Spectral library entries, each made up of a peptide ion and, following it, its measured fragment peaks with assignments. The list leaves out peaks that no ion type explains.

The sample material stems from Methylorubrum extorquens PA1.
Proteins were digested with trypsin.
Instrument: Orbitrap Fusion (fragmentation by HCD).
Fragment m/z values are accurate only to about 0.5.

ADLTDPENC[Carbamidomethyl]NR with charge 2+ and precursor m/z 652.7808
175.2 4 y1+
187.1 12 b2+
300.1 30 b3+
383.1 12 b4-H2O+
395.1 31 y6++
401.2 13 b4+
498.2 6 b5-H2O+
563.3 13 y4+
643.6 9 prec-H2O++
789.4 100 y6+
790.4 25 y6+ 13C
904.4 25 y7+
905.4 11 y7+ 13C
1005.5 14 y8+
Match probability: 99%

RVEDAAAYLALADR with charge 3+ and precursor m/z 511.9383
129.2 11 a1+
136.2 63 Y immonium
157.1 7 y1-H2O+
175.2 17 y1+
290.2 7 y2+
357.3 8 b7++ or a3+
361.1 24 y3+
362.2 4 y3+ 13C
474.3 34 y4+
475.4 11 y4+ 13C
500.4 11 b4+
545.3 100 y5+
546.2 15 y5+ 13C
571.3 13 b5+
642.4 37 b6+
643.5 4 b6+ 13C
658.5 29 y6+
659.4 8 y6+ 13C
685.4 9 a7+
713.4 67 b7+
714.5 19 b7+ 13C
821.5 10 y7+
848.5 19 a8+
876.5 65 b8+
877.5 15 b8+ 13C
1060.6 5 b10+
Match probability: 99%

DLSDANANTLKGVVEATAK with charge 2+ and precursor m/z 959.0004
129.2 21 y1-H2O+
147.1 15 y1+
201.1 29 a2+ or y2-NH3+
218.1 12 y2+
229.1 17 b2+
316.1 7 b3+
319.2 23 y3+
390.2 39 y4+
413.3 7 b4-H2O+
502.0 15 b5+
519.4 17 y5+
599.2 10 b6-NH3+
616.0 9 y12++ or b6+
618.5 27 y6+
651.4 10 y13++
670.1 10 b7-NH3+
687.4 16 b7+
708.4 16 y14++
717.5 7 y7+
744.4 40 y15++
774.5 28 y8+
845.1 26 y17++
884.6 9 y9-H2O+ or b9-H2O+
901.4 22 y18++
902.4 38 y9+ or b9+
950.2 100 prec-H2O++
1015.7 24 y10+
1016.7 10 y10+ 13C
1116.7 15 y11+
1230.7 26 y12+
1299.7 12 b13+
1300.7 9 b13+ 13C
1301.9 18 y13+
1398.8 9 b14+
1469.9 8 y15-NH3+
Match probability: 99%

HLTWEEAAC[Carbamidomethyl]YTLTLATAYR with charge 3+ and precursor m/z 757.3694
136.1 41 Y immonium
175.0 20 y1+
338.1 14 y2+
398.8 11 b6++
409.2 24 y3+
434.3 21 b7++
469.7 10 b8++
510.3 46 y4+
581.4 100 y5+
681.8 10 b11++
694.5 48 y6+
695.3 15 y6+ 13C
751.4 20 prec-H2O+++
777.5 10 y7-H2O+
795.5 73 y7+
796.5 40 y7+ 13C
890.6 12 y8-H2O+
908.7 34 y8+
909.7 12 y8+ 13C
938.5 37 b8+
1009.5 22 y9+
1098.5 9 b9+
Match probability: 99%

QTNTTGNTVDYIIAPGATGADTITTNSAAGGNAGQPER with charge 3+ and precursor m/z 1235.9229
175.1 16 y1+
327.1 28 b3-NH3+
401.2 100 y3+
402.2 12 y3+ 13C
445.2 12 b4+
529.4 40 y4+
586.5 34 y5+
640.4 13 y6-NH3+
657.4 16 y6+
700.4 10 b7-NH3+
818.5 16 b8+
828.3 14 y8+
900.5 12 b9-NH3+
917.3 20 b9+
1027.7 12 y11+
1107.9 85 y24++
1178.4 15 b11-NH3+
1195.6 17 b11+
1329.8 25 y14+
1421.9 15 b13+
1474.8 10 b14-H2O+
1644.9 11 y17+
Match probability: 99%

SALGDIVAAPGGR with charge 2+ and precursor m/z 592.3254
131.2 13 a2+
159.0 18 b2+
175.2 7 y1+
272.2 11 b3+
329.2 5 b4+
369.1 8 y4-NH3+
386.1 67 y4+
387.1 6 y4+ 13C
426.2 28 b5-H2O+
427.3 6 b5-H2O+ 13C
444.2 18 b5+
445.4 6 b5+ 13C
457.2 48 y5+
458.1 8 y5+ 13C
528.3 93 y6+
529.2 25 y6+ 13C
557.3 13 b6+
627.4 100 y7+
628.4 26 y7+ 13C
638.5 7 b7-H2O+
740.5 39 y8+
912.5 38 y10+
913.4 15 y10+ 13C
Match probability: 99%